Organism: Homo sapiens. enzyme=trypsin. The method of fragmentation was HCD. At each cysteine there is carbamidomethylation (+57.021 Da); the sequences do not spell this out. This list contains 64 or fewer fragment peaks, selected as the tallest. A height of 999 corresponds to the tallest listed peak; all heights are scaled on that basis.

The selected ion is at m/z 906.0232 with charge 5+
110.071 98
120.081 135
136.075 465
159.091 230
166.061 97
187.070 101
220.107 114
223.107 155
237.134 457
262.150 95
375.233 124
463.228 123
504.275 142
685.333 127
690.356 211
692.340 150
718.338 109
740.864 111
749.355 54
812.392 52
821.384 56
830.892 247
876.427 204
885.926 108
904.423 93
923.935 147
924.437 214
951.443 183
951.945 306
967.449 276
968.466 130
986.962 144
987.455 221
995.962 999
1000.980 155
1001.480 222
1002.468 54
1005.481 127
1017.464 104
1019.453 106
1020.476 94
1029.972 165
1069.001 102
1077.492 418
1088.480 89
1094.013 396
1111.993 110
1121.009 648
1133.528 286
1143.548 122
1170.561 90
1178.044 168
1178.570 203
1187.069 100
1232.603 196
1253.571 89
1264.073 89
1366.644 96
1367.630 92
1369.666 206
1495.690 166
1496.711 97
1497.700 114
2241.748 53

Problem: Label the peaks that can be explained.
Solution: immonium H 110.07, immonium F 120.08, immonium Y 136.08, immonium W 159.09, internal GE 187.07, b2 237.13, y2 262.15, y3 375.23, b4 463.23, y4 504.28, y10^2+ 685.33, y5 690.36, b7 718.34, y11-17^2+ 740.86, y11^2+ 749.36, b14^2+ 812.39, y12^2+ 830.89, y6 876.43, b15^2+ 885.93, b8 904.42, y13^2+ 923.94, y13^2+ M+1 924.44, b16^2+ 951.44, b16^2+ M+1 951.95, y14^2+ 967.45, y15-18^2+ 986.96, y7-18 987.46, y15^2+ 995.96, b17^2+ 1000.98, b17^2+ M+1 1001.48, y7 1005.48, b9 1019.45, b18-18^2+ 1020.48, y16^2+ 1077.49, b10-18 1088.48, b19^2+ 1094.01, y17-18^2+ 1111.99, y17^2+ 1121.01, y8 1133.53, b20^2+ 1143.55, y18^2+ 1170.56, b21-18^2+ 1178.04, b21-17^2+ 1178.57, b21^2+ 1187.07, y9 1232.60, b11 1253.57, b12 1366.64, y10 1369.67, b13 1495.69, y11 1497.70

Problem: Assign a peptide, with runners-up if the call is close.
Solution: VHPEPGTWDSFLEKFMVGEVSYGSWYQHVQEWWELSR
ID confidence: very high, 99%